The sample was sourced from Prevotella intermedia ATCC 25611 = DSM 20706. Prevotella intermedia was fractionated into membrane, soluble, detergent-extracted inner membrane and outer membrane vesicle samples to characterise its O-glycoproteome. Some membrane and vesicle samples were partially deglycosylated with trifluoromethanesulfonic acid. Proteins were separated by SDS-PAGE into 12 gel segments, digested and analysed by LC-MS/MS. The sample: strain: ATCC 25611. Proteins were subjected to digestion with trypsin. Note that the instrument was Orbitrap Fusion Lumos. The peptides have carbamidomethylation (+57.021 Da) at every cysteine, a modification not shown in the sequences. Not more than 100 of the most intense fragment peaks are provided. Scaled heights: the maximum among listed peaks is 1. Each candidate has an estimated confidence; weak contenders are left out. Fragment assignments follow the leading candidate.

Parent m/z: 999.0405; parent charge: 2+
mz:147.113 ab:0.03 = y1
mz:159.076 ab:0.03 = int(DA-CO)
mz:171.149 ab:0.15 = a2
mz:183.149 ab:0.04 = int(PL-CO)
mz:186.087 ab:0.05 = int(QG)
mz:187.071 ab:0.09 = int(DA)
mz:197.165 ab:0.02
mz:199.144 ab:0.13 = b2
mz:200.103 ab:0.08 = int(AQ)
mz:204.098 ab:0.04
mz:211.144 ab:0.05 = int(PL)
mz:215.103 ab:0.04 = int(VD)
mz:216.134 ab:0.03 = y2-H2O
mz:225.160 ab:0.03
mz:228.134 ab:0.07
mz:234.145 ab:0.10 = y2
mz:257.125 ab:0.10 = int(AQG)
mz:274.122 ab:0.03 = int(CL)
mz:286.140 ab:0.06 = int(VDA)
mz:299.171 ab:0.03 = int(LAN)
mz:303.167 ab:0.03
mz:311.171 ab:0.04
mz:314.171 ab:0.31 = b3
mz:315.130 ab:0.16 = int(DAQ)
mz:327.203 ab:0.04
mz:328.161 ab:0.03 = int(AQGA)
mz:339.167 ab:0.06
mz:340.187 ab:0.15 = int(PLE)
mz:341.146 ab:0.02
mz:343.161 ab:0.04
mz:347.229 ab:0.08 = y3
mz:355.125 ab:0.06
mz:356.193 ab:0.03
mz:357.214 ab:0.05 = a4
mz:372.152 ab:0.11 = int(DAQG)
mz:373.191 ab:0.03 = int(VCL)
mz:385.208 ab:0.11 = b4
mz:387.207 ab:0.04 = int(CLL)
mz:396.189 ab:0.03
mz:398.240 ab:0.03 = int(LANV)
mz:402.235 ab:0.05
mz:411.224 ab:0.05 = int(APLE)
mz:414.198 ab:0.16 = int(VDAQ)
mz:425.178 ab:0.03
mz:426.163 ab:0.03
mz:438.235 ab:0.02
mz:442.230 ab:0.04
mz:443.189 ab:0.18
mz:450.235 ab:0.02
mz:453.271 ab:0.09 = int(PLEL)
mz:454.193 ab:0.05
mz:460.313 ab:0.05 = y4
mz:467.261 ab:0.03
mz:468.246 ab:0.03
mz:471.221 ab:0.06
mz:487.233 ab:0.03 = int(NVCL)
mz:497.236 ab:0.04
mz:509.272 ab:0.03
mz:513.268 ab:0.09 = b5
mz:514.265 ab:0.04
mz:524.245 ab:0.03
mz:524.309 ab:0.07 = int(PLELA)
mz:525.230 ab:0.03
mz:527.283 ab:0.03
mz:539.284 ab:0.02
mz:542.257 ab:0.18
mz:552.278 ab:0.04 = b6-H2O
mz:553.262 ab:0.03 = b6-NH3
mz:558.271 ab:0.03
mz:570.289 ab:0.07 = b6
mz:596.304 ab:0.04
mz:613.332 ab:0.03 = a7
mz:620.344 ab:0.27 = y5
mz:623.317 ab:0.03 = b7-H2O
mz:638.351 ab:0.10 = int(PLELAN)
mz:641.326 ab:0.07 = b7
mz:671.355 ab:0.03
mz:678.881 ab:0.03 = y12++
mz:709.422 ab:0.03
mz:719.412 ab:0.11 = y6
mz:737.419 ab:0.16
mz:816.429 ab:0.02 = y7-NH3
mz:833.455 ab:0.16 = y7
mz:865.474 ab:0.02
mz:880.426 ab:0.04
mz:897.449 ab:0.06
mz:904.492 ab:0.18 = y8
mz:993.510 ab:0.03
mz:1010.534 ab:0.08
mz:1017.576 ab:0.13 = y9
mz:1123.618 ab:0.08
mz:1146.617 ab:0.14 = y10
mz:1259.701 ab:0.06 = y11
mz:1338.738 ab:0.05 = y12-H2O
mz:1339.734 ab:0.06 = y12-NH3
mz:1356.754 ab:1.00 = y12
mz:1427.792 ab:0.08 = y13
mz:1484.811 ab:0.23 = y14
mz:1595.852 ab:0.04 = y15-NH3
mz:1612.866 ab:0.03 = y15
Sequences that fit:
  VVDAQGAPLELANVCLLSK | confident
Chemical formula: C87H149N23O28S | Calculated monoisotopic mass: 1996.0663 Da | Precursor error: +0.1 ppm | Explained intensity: 73% | Bonds covered: 17 of 18 | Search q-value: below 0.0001 | Observed mass: 1996.066 Da | Order not shown by the fragments: none